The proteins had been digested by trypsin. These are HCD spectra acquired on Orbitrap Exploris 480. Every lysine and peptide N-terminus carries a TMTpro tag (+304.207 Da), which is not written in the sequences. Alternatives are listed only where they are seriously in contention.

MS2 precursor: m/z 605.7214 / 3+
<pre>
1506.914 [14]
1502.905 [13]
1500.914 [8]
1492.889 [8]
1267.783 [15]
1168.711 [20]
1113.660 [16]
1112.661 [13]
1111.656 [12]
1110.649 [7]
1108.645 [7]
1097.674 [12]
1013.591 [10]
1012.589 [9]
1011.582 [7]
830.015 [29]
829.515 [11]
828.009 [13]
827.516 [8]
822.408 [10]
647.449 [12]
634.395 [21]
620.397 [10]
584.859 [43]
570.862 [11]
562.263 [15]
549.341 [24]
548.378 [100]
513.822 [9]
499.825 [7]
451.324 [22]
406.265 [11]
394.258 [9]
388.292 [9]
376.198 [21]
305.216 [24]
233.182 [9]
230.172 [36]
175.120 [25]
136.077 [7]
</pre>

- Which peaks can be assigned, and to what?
  451.324 [y1]; 548.378 [y2]; 647.449 [y3]; 406.265 [b1]; 513.822 [b4++]; 1097.674 [b5]; 549.341 [b5++]; 1168.711 [b6]; 584.859 [b6++]; 1267.783 [b7]; 634.395 [b7++]; 305.216 [intact tag]

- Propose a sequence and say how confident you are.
  TKGMAAVPK (very high)

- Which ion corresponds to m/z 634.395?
  What appears at m/z 634.395 is b7++, namely the first 7 residues (TKGMAAV), charge 2+.

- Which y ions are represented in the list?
  y1, y2 and y3.